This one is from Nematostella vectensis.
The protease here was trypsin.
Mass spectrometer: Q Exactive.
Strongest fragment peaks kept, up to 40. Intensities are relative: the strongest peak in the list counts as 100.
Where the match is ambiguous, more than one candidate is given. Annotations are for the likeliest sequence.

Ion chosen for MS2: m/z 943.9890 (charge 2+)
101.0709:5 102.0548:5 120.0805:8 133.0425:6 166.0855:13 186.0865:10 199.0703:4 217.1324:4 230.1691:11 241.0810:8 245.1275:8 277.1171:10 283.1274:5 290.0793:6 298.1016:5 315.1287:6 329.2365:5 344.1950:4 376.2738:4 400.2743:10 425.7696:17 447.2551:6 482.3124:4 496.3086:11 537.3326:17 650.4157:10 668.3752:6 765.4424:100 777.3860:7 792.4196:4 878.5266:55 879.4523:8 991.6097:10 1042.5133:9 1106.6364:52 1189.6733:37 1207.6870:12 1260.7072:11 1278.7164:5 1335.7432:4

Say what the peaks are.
[(101.0709, "immonium Q"), (102.0548, "immonium E"), (120.0805, "immonium F"), (166.0855, "y1"), (186.0865, "internal-GQ"), (230.1691, "intact tag"), (277.1171, "y2-H2O"), (315.1287, "internal-GQE"), (329.2365, "b1"), (400.2743, "b2"), (496.3086, "b7²⁺"), (537.3326, "b3"), (650.4157, "b4"), (668.3752, "b11²⁺"), (765.4424, "b5"), (878.5266, "b6"), (991.6097, "b7"), (1106.6364, "b8"), (1189.6733, "b9-H2O"), (1207.6870, "b9"), (1260.7072, "b10-H2O"), (1278.7164, "b10"), (1335.7432, "b11")]

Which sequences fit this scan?
(tmt)-VAHLDILDTAGQEEF, confident, 99%

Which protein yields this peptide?
Small monomeric GTPase (NEMVEDRAFT_v1g187679, A7SAS1), residues 58 to 72.